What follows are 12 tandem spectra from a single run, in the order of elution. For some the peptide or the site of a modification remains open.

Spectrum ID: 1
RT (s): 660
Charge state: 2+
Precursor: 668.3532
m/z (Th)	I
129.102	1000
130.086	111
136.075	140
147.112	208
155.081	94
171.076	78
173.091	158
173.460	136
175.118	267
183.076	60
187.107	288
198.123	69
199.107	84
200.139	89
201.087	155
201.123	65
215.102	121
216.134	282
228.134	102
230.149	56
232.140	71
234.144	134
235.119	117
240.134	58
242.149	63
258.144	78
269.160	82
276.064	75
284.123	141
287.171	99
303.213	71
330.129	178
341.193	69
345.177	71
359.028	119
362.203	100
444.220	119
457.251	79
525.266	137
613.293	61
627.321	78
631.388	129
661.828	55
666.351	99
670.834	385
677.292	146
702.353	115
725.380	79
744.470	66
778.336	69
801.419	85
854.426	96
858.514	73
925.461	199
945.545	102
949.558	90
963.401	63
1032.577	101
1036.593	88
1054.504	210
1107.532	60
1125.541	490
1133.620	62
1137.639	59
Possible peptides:
1. EATSSNLNTLKR selected as M+2 | strong, 90%
Bond coverage: 8 of 11
Peak labels: a2 173.091; y1 175.118; b2-H2O 183.076; b2 201.087; b3-H2O 284.123; y2 303.213; y5 631.388; y6 744.470; y7 858.514; y8 945.545; y9 1032.577; y10 1133.620

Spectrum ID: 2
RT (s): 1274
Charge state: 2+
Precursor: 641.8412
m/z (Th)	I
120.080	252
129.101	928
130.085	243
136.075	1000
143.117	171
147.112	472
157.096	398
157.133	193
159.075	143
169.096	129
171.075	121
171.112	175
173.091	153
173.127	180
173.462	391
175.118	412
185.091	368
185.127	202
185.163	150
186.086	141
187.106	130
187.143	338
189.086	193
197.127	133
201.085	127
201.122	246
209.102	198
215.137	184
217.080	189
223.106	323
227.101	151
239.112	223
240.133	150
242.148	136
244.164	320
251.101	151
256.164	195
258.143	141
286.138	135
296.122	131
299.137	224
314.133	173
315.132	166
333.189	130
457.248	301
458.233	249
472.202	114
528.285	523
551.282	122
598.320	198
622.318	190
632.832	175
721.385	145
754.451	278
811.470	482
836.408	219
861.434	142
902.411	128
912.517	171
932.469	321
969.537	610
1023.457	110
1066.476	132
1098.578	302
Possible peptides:
1. AP[+15.9949]EGTGIIAGGPAR | moderate, 65%
Peak labels: a2 157.096; y1 175.118; b2 185.091; AGG internal 186.086; IAG internal 242.148; a3 286.138; b3-H2O 296.122; b3 314.133; y5 457.248; b5 472.202; y6 528.285; precursor-H2O^2 632.832; y8 754.451; y9 811.470; y10 912.517; y11 969.537; y12 1098.578

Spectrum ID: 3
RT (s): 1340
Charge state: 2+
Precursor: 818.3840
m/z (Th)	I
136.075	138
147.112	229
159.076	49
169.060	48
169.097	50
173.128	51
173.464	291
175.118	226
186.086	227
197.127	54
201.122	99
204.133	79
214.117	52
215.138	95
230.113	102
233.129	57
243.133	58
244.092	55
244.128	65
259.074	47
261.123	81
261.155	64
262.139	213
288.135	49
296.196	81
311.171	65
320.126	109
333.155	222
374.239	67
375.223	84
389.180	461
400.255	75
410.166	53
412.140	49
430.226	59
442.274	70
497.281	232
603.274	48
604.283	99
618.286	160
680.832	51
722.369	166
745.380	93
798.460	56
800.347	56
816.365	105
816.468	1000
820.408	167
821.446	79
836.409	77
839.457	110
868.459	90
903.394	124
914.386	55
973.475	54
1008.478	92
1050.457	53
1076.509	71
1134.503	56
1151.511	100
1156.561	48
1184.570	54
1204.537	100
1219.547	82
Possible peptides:
1. ANFVAC[+57.0215]HNPSYIN[+0.9840]K | strong, 95%
Precursor error: +1.4 ppm | Bond coverage: 9 of 13
Peak labels: immonium Y 136.075; y1 147.112; b2-NH3 169.060; b2 186.086; y2-H2O 244.128; y2 262.139; b3 333.155; y3 375.223; C[+57.0215]HN internal 412.140; y6 722.369; b7 800.347; y7 836.409; b8 914.386; y8 973.475; y10 1204.537

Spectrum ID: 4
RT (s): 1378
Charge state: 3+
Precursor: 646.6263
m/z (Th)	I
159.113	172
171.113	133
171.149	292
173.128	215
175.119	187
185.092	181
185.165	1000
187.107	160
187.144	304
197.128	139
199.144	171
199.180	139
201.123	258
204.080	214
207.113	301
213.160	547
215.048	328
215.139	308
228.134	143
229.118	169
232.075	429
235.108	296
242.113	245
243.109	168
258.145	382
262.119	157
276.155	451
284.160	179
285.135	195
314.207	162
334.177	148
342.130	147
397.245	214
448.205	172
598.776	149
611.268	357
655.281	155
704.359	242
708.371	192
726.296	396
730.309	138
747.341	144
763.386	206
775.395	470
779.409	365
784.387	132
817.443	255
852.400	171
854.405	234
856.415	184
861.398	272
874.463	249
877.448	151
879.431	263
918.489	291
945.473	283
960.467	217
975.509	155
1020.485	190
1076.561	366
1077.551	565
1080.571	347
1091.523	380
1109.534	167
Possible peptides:
1. AC[+57.0215]TLIAHDNNVDYGDEK selected as M+3 | strong, 90%
Bond coverage: 5 of 16
Peak labels: a2 204.080; b2 232.075; y2-H2O 258.145; y2 276.155; y4 448.205; y5 611.268; y6 726.296; y15^2 852.400

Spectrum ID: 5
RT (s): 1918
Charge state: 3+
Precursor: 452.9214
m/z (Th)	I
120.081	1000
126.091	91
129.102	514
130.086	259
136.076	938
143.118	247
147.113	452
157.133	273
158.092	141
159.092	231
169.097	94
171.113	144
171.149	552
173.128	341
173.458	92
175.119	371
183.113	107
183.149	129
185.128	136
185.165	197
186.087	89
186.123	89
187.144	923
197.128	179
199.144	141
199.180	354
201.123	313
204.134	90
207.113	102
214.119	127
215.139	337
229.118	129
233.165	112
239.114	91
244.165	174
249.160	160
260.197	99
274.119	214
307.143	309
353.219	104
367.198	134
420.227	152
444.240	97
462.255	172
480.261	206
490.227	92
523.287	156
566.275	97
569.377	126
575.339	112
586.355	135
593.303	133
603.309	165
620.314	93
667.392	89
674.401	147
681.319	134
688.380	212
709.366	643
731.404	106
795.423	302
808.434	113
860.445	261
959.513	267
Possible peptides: unidentified

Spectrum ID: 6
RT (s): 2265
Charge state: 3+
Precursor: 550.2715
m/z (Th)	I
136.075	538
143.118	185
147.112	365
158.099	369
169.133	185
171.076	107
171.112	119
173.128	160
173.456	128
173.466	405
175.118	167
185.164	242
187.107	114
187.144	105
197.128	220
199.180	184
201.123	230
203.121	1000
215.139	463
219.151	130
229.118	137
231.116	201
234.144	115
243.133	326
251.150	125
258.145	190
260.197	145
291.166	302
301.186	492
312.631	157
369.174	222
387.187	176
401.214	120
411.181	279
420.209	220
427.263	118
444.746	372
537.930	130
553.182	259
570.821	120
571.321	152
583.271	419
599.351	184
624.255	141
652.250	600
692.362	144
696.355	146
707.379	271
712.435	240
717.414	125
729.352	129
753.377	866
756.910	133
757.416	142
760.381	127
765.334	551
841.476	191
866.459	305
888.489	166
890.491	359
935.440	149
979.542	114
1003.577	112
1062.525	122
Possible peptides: unknown

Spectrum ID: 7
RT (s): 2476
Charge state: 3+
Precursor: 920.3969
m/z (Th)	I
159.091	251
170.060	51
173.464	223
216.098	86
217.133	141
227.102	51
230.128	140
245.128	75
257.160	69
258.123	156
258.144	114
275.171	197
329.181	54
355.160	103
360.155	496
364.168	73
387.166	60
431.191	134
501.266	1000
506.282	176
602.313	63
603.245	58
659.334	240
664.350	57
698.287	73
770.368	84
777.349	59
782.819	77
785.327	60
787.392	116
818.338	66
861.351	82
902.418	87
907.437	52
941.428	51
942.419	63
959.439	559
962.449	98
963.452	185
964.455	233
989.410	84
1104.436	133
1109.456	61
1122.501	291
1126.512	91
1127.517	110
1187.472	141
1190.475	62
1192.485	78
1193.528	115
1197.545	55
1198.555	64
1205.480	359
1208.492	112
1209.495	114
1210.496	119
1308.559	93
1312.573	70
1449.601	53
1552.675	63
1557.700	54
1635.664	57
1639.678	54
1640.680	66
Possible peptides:
1. WAESSHYQDTPFDAYGDQGTPEQK selected as M+2 | very strong, 99%
Bond coverage: 17 of 23
Peak labels: immonium W 159.091; PF-CO internal 217.133; PE internal 227.102; a2 230.128; PF internal 245.128; y2-H2O 257.160; b2 258.123; y2-NH3 258.144; y2 275.171; PEQ internal 355.160; PFD internal 360.155; b3 387.166; PFDA internal 431.191; y4 501.266; y5 602.313; b10^2 603.245; y6 659.334; b6 698.287; y7-NH3 770.368; b13^2 782.819; y7 787.392; b14^2 818.338; b7 861.351; y8 902.418; y9-H2O 941.428; y9-NH3 942.419; y9 959.439; b8 989.410; b9 1104.436; y10 1122.501; b10-H2O 1187.472; b10 1205.480; y12 1308.559; b12 1449.601; y14 1552.675; b14 1635.664

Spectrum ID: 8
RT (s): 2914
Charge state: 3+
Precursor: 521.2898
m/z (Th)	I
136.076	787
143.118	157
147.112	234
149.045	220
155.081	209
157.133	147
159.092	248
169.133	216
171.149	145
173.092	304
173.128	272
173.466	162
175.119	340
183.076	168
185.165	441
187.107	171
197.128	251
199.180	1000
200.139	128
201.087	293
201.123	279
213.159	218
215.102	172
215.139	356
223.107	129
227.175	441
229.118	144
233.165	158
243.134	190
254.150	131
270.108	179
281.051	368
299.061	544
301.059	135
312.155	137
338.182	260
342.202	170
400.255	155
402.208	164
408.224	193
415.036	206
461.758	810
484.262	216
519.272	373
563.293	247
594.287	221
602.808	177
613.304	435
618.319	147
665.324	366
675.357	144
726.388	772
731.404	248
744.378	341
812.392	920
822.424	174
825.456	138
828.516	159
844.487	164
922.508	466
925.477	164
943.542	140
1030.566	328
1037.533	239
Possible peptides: unknown

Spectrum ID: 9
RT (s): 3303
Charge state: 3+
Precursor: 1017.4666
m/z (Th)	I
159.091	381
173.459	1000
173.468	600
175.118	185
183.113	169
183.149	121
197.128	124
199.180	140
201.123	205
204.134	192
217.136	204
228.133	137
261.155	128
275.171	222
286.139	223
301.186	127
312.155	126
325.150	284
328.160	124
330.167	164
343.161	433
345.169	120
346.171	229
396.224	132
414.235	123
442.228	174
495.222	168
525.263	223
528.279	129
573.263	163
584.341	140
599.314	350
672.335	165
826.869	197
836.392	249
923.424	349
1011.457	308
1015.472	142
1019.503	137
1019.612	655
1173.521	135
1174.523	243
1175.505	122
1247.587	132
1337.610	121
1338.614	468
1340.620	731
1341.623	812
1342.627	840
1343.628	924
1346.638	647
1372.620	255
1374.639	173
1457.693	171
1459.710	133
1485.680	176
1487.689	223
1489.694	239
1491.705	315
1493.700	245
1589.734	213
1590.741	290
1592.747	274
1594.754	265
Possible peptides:
1. IITEVQQDGQDFTWSQSYSGGNIM[+15.9949]SNK selected as M+1 | weak, 60%
Peak labels: immonium W 159.091; a2 199.180; y2 261.155; y4 495.222; y8 836.392; y9 923.424; precursor-NH3^3 1011.457; y11 1173.521; y11 13C 1174.523; b13-H2O 1457.693

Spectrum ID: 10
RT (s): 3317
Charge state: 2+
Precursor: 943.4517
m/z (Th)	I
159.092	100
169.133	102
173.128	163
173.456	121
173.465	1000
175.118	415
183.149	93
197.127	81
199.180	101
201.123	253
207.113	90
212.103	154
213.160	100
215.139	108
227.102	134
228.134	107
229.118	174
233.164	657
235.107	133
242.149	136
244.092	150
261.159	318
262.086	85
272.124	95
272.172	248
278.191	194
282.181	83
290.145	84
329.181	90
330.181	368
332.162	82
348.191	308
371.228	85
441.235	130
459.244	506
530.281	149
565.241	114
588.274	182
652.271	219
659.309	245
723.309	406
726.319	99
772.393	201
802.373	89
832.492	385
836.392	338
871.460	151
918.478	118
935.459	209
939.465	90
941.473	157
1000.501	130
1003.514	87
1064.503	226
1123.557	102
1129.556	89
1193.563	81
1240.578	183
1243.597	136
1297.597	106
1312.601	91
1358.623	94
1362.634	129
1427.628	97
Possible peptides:
1. LFSLDNEEVIASGM[+15.9949]ADR selected as M+3 | very strong, 99%
Bond coverage: 10 of 16
Peak labels: y1 175.118; a2 233.164; b2 261.159; y2 290.145; IASG internal 329.181; b3-H2O 330.181; b3 348.191; VIAS internal 371.228; y5 565.241; y11-H2O^2 588.274; y6 652.271; y7-CH4SO 659.309; y7 723.309; y8-CH4SO 772.393; y8 836.392; y9-CH4SO 871.460; y9 935.459; y10-CH4SO 1000.501; y10 1064.503; y12-CH4SO 1243.597; y13-CH4SO 1358.623

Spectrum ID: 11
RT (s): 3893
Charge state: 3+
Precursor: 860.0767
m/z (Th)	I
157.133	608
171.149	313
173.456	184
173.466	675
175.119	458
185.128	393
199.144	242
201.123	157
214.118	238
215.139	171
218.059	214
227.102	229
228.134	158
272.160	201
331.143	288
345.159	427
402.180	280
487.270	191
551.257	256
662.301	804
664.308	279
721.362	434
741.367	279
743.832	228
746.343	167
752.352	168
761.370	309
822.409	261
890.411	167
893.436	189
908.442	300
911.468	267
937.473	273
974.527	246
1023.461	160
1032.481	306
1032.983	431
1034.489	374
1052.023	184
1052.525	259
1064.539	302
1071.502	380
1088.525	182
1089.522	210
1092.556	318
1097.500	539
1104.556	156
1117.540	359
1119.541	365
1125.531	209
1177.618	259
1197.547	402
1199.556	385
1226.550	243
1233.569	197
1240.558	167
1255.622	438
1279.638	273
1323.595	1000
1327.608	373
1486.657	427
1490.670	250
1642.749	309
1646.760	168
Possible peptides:
1. LAC[+57.0215]GIGNIHGVYPEGW[+31.9898]TGLNFDR | strong, 90%
Precursor error: +0.5 ppm | Bond coverage: 15 of 22
Peak labels: a2 157.133; y1 175.119; b2 185.128; C[+57.0215]G internal 218.059; PE internal 227.102; NI internal 228.134; TGL internal 272.160; C[+57.0215]GI internal 331.143; b3 345.159; b4 402.180; y4 551.257; y11^2 662.301; y6 721.362; b14^2 741.367; y12^2 743.832; y7 822.409; y15^2 890.411; y8-NH3 1023.461; y18^2 1032.481; y18^2 13C 1032.983; b20^2 1071.502; b11 1092.556; y9 1097.500; y20^2 1117.540; y21^2 1197.547; y10 1226.550; b12 1255.622; y11 1323.595; y12 1486.657; y14 1642.749

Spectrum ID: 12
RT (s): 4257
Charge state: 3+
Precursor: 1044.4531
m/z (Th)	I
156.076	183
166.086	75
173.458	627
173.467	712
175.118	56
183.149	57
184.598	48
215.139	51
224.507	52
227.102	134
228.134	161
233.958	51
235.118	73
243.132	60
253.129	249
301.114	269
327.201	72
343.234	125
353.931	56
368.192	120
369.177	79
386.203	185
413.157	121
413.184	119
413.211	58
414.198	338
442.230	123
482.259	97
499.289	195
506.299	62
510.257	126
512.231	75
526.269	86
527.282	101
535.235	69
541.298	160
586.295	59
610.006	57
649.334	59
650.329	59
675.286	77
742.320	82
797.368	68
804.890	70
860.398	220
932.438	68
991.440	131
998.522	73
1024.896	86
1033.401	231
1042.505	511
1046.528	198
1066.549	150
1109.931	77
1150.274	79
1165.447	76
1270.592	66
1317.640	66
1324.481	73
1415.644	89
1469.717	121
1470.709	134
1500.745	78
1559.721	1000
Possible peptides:
1. GVAVDVPEWIPENC[+57.0215]IQC[+57.0215]NQC[+57.0215]SYVC[+57.0215]PH | strong, 90%
Precursor error: -1.0 ppm | Bond coverage: 11 of 25 | Specificity: one end was not made by the enzyme
Peak labels: y1 156.076; b3 228.134; y2-H2O 235.118; y2 253.129; b4 327.201; y3 413.157; b5 442.230; y4 512.231; b6 541.298; y5 675.286; y16-NH3^2 1024.896; y16^2 1033.401; b10 1066.549; y10 1324.481

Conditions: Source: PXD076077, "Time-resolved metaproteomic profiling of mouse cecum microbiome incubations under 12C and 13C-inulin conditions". Digestion enzyme: trypsin. Fragmentation by HCD; spectra measured on Orbitrap Fusion.